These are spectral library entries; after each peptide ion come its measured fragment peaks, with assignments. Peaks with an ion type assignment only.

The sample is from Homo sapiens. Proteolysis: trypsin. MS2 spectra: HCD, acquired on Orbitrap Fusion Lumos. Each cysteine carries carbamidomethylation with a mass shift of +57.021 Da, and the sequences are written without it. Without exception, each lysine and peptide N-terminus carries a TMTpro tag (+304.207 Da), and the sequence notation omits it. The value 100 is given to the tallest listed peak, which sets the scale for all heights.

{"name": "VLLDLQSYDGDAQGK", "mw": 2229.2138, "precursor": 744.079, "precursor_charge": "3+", "m_z": [136.076, 223.107, 229.118, 251.102, 288.082, 305.214, 404.283, 451.320, 508.341, 517.367, 619.373, 630.451, 636.400, 707.437, 858.562, 879.484, 986.620, 994.511, 1055.640, 1073.652], "intensity": [28, 16, 9, 9, 10, 13, 33, 35, 100, 38, 18, 25, 34, 21, 43, 15, 29, 14, 19, 11], "assignment": ["imm Y", "int SY-CO", "int LD", "int SY", "int DGD", "intact tag", "b1", "y1", "y2", "b2", "y3-NH3", "b3", "y3", "y4", "b5", "y6", "b6", "y7", "b7-H2O", "b7"]}
Est. probability: 99%

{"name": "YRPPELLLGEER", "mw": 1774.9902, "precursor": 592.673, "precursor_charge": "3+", "m_z": [136.076, 175.119, 304.161, 305.214, 440.283, 603.309, 607.353, 672.403, 736.926, 737.427, 829.477, 1152.625], "intensity": [39, 76, 100, 23, 24, 24, 32, 26, 51, 53, 28, 69], "assignment": ["imm Y", "y1", "y2", "intact tag", "a1", "y5", "b2-NH3", "b9(2+)", "b10(2+)", "b10(2+) iso1", "y7", "y10"]}
Est. probability: 99%

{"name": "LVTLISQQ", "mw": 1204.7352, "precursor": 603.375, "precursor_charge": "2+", "m_z": [147.077, 201.123, 216.098, 257.125, 258.109, 275.135, 305.215, 345.141, 362.167, 390.304, 418.299, 517.368, 600.405, 618.415, 703.505, 713.489, 731.499, 816.588, 844.583, 913.605, 931.616, 1041.663], "intensity": [42, 3, 28, 23, 28, 5, 5, 16, 8, 4, 27, 33, 29, 72, 13, 21, 100, 6, 34, 11, 10, 3], "assignment": ["y1", "int VT", "int SQ", "y2-H2O", "y2-NH3", "y2", "intact tag", "y3-NH3", "y3", "a1", "b1", "b2", "b3-H2O", "b3", "a4", "b4-H2O", "b4", "a5", "b5", "b6-H2O", "b6", "b7-H2O"]}
Est. probability: 99%